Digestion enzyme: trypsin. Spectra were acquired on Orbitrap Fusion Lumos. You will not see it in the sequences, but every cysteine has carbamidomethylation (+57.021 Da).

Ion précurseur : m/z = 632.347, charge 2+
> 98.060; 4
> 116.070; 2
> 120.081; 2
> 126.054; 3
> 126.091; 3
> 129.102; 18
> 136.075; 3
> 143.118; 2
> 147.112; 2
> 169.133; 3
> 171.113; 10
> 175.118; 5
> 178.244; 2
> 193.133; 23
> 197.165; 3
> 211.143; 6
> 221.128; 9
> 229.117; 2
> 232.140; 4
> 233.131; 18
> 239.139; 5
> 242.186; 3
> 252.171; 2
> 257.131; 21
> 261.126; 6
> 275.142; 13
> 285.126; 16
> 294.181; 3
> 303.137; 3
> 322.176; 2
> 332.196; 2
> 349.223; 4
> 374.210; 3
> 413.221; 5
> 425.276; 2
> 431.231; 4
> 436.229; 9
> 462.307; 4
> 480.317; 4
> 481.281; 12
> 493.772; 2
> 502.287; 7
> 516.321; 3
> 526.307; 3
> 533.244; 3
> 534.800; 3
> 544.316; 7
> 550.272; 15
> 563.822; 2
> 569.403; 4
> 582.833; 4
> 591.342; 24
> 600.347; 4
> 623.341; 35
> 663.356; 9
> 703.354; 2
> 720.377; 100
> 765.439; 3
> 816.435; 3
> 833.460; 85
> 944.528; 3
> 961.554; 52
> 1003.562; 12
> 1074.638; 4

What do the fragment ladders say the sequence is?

From precursor m/z 632.347 and charge 2+, the neutral mass comes to 1262.679 Da.

y ladder, starting at 19.018 for water plus a proton, read from the C-terminus:
y1 175.118: +156.100 = R
y2 232.140: +57.022 = G
y4 436.229: +204.089 = a gap, perhaps F + G
y5 550.272: +114.043 = N
y6 663.356: +113.084 = L/I
y7 720.377: +57.021 = G
y8 833.460: +113.083 = L/I
y9 961.554: +128.094 = K
y10 1074.638: +113.084 = L/I
Remainder from the last y ion to MH+: 189.05 = M(+15.99) with the terminal +42.01

b series read N-terminus first; origin at a proton (1.007):
b? 303.137: +302.130 = residues not identified by this step
b? 431.231: +128.094 = K
b? 544.316: +113.085 = L/I

Together the steps give (+42.01)-M(+15.99)LKLGLN[204.089 Da]GR, with each open stretch written as its mass. L stands for leucine or isoleucine, which have the same mass.

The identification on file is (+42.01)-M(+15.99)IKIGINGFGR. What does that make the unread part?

204.089 Da is GF, whose residues add up to 204.090.
Peptide mass: 1262.681 Da (calculated).

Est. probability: 99%
Peak annotations: 720.377 y7, 833.460 y8, 961.554 y9, 623.341 precursor-H2O²⁺, 285.126 b2-H2O, 550.272 y5, 275.142 a2, 481.281 y9²⁺, 171.113 int. IG, 436.229 y4, 663.356 y6, 544.316 b4, 175.118 y1, 239.139 b2-CH4SO, 413.221 b3-H2O, 480.317 b4-CH4SO, 600.347 precursor-CH4SO²⁺, 1074.638 y10, 431.231 b3, 232.140 y2, 242.186 int. IK, 303.137 b2, 533.244 y5-NH3, 944.528 y9-NH3, 816.435 y8-NH3, 526.307 b4-H2O, 516.321 a4, 120.081 imm(F), 703.354 y7-NH3, 143.118 int. IG-CO